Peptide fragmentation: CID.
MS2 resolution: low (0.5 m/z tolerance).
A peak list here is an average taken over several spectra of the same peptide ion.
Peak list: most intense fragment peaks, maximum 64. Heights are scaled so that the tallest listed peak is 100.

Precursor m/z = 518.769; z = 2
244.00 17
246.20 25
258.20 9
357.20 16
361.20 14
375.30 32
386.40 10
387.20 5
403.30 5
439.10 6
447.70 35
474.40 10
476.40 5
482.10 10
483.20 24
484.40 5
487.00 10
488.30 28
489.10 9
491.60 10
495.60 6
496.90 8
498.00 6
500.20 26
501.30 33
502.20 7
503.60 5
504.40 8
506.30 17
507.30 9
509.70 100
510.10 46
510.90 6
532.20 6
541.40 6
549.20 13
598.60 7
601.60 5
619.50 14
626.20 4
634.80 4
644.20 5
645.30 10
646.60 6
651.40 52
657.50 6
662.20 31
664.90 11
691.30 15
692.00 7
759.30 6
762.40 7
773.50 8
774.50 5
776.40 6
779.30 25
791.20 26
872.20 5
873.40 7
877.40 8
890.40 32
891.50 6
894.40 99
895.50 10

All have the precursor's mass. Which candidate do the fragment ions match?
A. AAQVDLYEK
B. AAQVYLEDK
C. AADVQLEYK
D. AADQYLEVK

Answer: D
b and y ion matches: 6 for A, 6 for B, 9 for C and 14 for D.

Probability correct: 99%
Annotation: 509.70: parent-H2O²⁺ | 894.40: y7 | 651.40: y5 | 447.70: y7²⁺ | 375.30: y3 | 890.40: b8 | 662.20: b6 | 488.30: y4 | 791.20: b7 | 779.30: y6 | 246.20: y2 | 483.20: y8²⁺ | 357.20: y3-H2O | 549.20: b5 | 645.30: b6-NH3 | 895.50: y7 13C | 258.20: b3 | 489.10: y4 13C | 877.40: y7-NH3 | 873.40: b8-NH3 | 762.40: y6-NH3 | 891.50: b8 13C | 532.20: b5-NH3 | 644.20: b6-H2O